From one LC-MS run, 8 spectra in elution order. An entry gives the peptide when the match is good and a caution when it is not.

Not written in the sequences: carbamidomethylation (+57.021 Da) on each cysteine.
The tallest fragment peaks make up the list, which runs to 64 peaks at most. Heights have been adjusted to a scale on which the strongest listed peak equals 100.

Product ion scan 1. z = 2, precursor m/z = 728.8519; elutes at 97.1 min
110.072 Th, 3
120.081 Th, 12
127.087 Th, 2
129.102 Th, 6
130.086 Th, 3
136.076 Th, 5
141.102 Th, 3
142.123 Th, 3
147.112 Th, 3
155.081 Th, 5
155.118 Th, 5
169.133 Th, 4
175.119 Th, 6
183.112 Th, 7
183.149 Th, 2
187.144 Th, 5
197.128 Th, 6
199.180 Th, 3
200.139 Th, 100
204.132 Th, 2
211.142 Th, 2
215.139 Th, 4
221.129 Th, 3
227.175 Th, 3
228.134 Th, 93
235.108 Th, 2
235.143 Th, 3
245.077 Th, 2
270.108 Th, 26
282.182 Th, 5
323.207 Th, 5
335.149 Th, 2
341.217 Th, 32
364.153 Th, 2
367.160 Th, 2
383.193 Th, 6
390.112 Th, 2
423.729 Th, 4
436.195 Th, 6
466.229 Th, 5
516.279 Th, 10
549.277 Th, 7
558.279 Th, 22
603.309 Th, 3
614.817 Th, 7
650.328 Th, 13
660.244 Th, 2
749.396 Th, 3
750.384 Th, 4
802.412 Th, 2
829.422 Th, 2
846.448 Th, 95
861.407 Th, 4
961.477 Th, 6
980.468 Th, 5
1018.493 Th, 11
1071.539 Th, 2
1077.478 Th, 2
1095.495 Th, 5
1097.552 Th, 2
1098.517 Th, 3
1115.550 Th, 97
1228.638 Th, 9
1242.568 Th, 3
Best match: LTFDTT(fo)FSPNTGK - less likely, 30%; or LTFDT(fo)TFSPNTGK - less likely, 5%
Too few site-determining ions to place the modification firmly.
Matched peaks, assuming the first:
120.081  imm F
129.102  y1-H2O
130.086  y1-NH3
147.112  y1
187.144  a2
197.128  b2-H2O
204.132  y2
215.139  b2
516.279  y5
603.309  y6
750.384  y7
861.407  y8-H2O
980.468  y9
1077.478  y10-H2O
1095.495  y10
1242.568  y11

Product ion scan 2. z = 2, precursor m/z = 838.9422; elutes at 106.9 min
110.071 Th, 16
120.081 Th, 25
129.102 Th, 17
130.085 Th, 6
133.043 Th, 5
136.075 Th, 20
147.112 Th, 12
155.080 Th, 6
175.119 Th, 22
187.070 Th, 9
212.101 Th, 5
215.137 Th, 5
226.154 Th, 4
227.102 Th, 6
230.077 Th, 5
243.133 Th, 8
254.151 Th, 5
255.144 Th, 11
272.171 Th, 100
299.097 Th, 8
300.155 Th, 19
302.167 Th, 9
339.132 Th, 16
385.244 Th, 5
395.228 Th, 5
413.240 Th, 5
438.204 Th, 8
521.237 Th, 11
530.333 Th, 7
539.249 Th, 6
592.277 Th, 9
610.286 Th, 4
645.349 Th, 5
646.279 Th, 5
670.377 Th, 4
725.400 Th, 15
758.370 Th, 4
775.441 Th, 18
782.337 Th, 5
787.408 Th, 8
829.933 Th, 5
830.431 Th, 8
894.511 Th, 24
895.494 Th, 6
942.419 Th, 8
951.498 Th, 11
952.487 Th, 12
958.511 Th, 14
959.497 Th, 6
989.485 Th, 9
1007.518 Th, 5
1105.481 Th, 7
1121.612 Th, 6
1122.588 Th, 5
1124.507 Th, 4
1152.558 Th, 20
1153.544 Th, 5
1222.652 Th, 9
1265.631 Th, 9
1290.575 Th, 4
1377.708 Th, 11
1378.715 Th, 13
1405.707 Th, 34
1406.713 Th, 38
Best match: (fo)-YFVTAVSRPGLGEPR - highly likely, 85%
Molecular formula: C76H117N21O22
Bond coverage: 7 of 14
Matched peaks:
120.081  imm F
136.075  imm Y
155.080  internal PG
175.119  y1
187.070  internal GE
227.102  internal EP
255.144  y2-NH3
272.171  y2
300.155  internal LGE
339.132  b2
438.204  b3
521.237  b4-H2O
539.249  b4
592.277  b5-H2O
610.286  b5
725.400  y7
829.933  precursor-H2O++
830.431  precursor-NH3++
951.498  y9-NH3
952.487  b8
1121.612  y11-NH3
1222.652  y12-NH3
1377.708  a13
1378.715  a13 M+1
1405.707  b13
1406.713  b13 M+1

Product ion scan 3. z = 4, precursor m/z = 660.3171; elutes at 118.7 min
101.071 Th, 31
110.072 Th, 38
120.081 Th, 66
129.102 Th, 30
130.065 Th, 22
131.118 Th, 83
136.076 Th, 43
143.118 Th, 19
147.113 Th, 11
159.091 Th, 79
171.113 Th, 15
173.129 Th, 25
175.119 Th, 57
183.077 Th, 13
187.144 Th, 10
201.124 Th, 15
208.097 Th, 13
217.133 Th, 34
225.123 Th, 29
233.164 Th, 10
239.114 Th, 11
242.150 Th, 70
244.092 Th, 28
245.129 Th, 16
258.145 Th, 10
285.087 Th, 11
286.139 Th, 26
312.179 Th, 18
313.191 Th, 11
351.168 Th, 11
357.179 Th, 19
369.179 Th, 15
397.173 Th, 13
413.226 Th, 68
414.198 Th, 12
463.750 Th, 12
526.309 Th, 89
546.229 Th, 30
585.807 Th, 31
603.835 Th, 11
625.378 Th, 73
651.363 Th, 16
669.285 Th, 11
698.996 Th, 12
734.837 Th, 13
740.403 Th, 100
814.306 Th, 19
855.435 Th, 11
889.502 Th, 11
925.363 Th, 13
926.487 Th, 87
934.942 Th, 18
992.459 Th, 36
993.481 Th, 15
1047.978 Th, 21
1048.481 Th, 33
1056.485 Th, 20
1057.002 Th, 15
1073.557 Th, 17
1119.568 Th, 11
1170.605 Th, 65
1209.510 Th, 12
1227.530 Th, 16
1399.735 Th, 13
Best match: LQN(deam)GLQDCATHTQPFWDVLTHR - almost certain, 98%
Molecular formula: C115H172N34O36S
Bond coverage: 15 of 21
Protein: H2-M beta 2 (H2-DMb2, Q31099)
Matched peaks:
101.071  imm Q
110.072  imm H
120.081  imm F
143.118  internal GL-CO
159.091  imm W
171.113  internal GL
175.119  y1
217.133  internal PF-CO
225.123  b2-NH3
239.114  internal TH
242.150  b2
244.092  internal QN(deam)
245.129  internal PF
286.139  internal N(deam)GL
312.179  y2
313.191  y5++
357.179  b3
397.173  b4-NH3
413.226  y3
414.198  b4
463.750  y7++
526.309  y4
585.807  y9++
625.378  y5
734.837  b13++
740.403  y6
926.487  y7
934.942  y15++
992.459  y16++
1047.978  b18-H2O++
1048.481  b18-H2O++ M+1
1056.485  y17++
1073.557  y8
1170.605  y9

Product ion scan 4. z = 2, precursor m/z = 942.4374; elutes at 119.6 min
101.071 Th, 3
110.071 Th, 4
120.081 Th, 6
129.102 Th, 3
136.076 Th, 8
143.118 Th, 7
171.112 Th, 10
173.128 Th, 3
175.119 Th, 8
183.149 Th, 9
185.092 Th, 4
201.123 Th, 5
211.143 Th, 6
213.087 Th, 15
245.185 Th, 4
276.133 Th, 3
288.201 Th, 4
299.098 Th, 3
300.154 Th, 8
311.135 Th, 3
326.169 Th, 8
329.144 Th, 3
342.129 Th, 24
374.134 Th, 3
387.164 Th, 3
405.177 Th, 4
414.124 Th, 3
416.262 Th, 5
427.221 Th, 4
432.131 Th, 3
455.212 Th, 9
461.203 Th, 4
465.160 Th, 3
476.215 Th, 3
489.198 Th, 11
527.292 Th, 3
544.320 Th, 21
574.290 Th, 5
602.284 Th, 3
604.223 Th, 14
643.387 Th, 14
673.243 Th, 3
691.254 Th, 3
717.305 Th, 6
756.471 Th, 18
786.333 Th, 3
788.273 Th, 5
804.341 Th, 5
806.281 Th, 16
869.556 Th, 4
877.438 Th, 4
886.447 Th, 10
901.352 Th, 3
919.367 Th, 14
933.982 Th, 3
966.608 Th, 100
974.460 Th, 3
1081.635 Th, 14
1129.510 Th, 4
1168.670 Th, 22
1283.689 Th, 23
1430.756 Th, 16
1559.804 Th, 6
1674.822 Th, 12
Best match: AVEFQEAQAYADDNSLL - about even, 55%
Matched peaks:
101.071  imm Q
120.081  imm F
136.076  imm Y
143.118  a2
171.112  b2
245.185  y2
300.154  b3
974.460  b9

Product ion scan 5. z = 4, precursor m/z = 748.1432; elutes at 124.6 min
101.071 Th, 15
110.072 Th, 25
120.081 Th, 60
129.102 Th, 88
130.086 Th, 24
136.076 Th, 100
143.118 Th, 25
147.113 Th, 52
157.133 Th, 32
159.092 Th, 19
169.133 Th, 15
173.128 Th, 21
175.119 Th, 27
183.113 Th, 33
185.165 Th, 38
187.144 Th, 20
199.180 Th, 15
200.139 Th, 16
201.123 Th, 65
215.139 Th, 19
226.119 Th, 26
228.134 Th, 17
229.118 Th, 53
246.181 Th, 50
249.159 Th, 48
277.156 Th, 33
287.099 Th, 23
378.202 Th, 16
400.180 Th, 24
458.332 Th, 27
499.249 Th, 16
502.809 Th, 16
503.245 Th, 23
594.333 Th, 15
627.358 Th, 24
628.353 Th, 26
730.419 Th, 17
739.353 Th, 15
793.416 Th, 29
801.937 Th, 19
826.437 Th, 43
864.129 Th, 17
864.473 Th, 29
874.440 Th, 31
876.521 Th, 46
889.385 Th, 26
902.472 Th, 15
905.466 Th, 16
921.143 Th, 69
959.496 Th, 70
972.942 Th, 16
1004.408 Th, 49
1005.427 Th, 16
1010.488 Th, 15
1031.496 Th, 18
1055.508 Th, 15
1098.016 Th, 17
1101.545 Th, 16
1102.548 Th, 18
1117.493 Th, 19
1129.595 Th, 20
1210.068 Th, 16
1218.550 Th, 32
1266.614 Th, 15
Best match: IDGNLVIRPYTPVS(fo)SDDDKGFVDLVVK - less likely, 20%; or IDGNLVIRPYTPVSS(fo)DDDKGFVDLVVK - less likely, 15%
Too few site-determining ions to place the modification firmly.
Matched peaks, assuming the first:
120.081  imm F
129.102  y1-H2O
130.086  y1-NH3
136.076  imm Y
147.113  y1
173.128  y3++
200.139  internal NL-CO
201.123  a2
228.134  internal NL
229.118  b2
246.181  y2
287.099  internal DGN
400.180  b4
458.332  y4
502.809  y9++
793.416  y21+++
826.437  y22+++
864.129  y23+++
874.440  y16++
876.521  y8
921.143  y25+++
959.496  y26+++
1266.614  b23++

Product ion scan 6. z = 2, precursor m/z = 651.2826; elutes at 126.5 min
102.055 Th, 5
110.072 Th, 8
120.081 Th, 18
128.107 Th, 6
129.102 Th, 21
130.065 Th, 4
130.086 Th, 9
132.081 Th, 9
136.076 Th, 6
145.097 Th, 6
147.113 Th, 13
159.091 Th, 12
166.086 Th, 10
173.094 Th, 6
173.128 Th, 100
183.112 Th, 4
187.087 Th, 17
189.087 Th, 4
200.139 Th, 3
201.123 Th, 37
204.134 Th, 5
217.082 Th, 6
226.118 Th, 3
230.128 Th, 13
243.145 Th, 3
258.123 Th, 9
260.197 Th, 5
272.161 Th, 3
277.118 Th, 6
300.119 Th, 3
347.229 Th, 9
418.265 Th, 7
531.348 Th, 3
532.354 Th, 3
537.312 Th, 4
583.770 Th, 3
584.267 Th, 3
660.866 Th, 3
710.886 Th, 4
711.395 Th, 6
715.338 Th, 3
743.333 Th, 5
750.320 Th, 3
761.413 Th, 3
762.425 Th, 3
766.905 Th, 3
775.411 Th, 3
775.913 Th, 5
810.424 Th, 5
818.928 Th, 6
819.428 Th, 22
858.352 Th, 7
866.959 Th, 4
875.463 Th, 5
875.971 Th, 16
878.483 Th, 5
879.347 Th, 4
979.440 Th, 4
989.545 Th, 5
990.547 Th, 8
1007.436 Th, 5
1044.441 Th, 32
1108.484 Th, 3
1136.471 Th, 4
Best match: AWWDRYEEF - almost certain, 99%
Molecular formula: C63H76N14O17
Bond coverage: 5 of 8
Protein: Mitochondrial potassium channel (Ccdc51, Q3URS9)
Matched peaks:
102.055  imm E
120.081  imm F
136.076  imm Y
159.091  imm W
166.086  y1
230.128  a2
258.123  b2
277.118  y2-H2O
743.333  y5
858.352  y6
979.440  a7
1007.436  b7
1044.441  y7
1108.484  a8
1136.471  b8

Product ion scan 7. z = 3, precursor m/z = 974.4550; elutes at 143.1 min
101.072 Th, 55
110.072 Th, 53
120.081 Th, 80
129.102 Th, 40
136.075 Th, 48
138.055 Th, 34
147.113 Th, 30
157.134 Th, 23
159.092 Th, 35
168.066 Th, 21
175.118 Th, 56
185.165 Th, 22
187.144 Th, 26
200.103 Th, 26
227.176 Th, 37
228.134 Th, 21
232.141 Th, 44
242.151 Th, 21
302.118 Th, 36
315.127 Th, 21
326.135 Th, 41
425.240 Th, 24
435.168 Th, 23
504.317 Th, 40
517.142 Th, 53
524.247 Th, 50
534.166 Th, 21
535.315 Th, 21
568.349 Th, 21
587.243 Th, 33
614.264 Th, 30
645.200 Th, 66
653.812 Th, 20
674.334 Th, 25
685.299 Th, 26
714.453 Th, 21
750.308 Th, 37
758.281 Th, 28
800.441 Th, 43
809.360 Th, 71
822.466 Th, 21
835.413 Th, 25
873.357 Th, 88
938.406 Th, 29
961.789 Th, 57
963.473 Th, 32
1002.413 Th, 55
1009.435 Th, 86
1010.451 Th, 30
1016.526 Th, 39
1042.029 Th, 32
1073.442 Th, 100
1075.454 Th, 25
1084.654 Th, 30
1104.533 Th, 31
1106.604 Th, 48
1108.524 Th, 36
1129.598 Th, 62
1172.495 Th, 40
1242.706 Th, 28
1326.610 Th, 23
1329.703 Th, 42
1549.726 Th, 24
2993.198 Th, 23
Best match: EGQNLMLPHLVDMAAQVAEGMAYM(ox)ER via the M+1 peak - highly likely, 90%
Molecular formula: C123H198N34O40S4
Bond coverage: 10 of 25
Protein: Tyrosine-protein kinase Fgr (Fgr, P14234)
Matched peaks:
101.072  imm Q
110.072  imm H
136.075  imm Y
175.118  y1
315.127  b3
524.247  b5-H2O
614.264  y4
674.334  b12++
685.299  y5
809.360  y7-CH4SO
873.357  y7
938.406  y8-CH4SO
1002.413  y8
1009.435  y9-CH4SO
1010.451  y18-H2O++
1073.442  y9
1172.495  y10
1549.726  b14

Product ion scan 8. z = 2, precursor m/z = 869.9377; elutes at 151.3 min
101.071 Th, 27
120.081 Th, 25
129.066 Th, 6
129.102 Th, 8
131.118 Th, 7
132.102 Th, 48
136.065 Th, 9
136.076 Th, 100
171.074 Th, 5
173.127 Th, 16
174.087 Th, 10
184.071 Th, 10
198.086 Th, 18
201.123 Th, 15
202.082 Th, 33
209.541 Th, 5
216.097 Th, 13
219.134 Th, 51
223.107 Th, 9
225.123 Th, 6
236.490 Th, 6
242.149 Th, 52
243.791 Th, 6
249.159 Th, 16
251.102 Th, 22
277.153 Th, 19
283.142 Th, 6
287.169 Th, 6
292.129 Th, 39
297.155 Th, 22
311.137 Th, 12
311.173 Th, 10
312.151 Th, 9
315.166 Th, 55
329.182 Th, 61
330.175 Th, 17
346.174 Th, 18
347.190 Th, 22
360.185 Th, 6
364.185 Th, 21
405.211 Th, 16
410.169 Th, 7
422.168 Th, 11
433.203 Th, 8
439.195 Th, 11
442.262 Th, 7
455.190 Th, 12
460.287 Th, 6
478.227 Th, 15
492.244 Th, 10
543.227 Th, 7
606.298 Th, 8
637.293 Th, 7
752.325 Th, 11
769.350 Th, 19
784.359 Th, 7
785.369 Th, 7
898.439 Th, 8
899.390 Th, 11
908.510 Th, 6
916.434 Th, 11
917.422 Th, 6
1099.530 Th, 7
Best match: NSLYQYFLSYLQSL - almost certain, 99%
Molecular formula: C83H119N17O24
Bond coverage: 7 of 13
Protein: MICOS complex subunit Mic60 (Immt, Q8CAQ8)
Matched peaks:
101.071  imm Q
120.081  imm F
132.102  y1
136.076  imm Y
174.087  a2
184.071  b2-H2O
198.086  internal QS-H2O
201.123  y2-H2O
202.082  b2
216.097  internal QS
219.134  y2
223.107  internal SY-CO
242.149  internal LQ
249.159  internal LY-CO
251.102  internal SY
277.153  internal LY
283.142  internal YF-CO
287.169  a3
292.129  internal YQ
297.155  b3-H2O
311.137  internal YF
315.166  b3
329.182  y3-H2O
346.174  internal SLY-H2O
347.190  y3
364.185  internal SLY
405.211  internal LYQ
439.195  internal QYF
442.262  y4-H2O
455.190  internal YQY
478.227  b4
492.244  internal SLYQ
752.325  b6-NH3
769.350  b6
899.390  b7-NH3

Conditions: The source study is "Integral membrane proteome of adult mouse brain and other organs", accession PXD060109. Sample from Mus musculus. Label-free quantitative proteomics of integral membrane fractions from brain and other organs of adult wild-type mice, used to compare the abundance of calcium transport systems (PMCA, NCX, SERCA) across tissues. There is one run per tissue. Conditions of this sample: genotype: wild type; material: spleen; extract: integral membrane fraction (carbonate-extracted); time: adult. The enzyme used for digestion was trypsin.